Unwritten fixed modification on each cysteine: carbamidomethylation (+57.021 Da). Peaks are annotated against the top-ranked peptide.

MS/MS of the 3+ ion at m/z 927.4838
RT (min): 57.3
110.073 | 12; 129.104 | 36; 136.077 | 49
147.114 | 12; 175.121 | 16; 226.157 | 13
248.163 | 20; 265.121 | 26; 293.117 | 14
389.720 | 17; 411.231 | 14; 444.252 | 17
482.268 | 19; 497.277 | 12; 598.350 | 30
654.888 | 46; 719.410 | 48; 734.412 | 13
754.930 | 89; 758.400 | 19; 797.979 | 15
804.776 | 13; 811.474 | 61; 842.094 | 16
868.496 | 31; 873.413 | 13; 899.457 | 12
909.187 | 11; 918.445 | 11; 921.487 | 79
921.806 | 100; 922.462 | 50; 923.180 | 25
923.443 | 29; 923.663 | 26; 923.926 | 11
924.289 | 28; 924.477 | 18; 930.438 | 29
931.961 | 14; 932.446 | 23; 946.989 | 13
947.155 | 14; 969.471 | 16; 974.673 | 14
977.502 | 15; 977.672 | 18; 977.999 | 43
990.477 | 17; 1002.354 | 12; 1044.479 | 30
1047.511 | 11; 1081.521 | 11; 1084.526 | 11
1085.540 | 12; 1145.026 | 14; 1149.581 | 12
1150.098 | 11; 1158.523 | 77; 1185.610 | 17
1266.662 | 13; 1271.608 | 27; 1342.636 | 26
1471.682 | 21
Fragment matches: y1+ 147.11, y2+ 248.16, y3+ 411.23, y4+ 482.27, y7+ 873.41, y8+ 930.44, y9+ 1044.48, y10+ 1158.52, y11+ 1271.61, y12+ 1342.64, y13+ 1471.68, y17++ 978.00, b20++ 1150.10, b21++ 1185.61, y1-H2O+ 129.10, y17-NH3++ 969.47, precursor-H2O+++ 921.49, precursor-NH3+++ 921.81, Imm-Y 136.08
First choice: QEIIKITEQLIEAINNGDFEAYTK (90%)
Calculated monoisotopic mass: 2779.4280 Da; Precursor error: +0.6 ppm; Share of listed intensity explained: 40%; Backbone bonds with an ion: 12 of 23; Protein match: Calcium/calmodulin-dependent protein kinase type II subunit gamma (CAMK2G, Q13555); Organism: Homo sapiens

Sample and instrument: The sample derives from Homo sapiens. Digestion protease: trypsin. The technique used to fragment the peptides was HCD.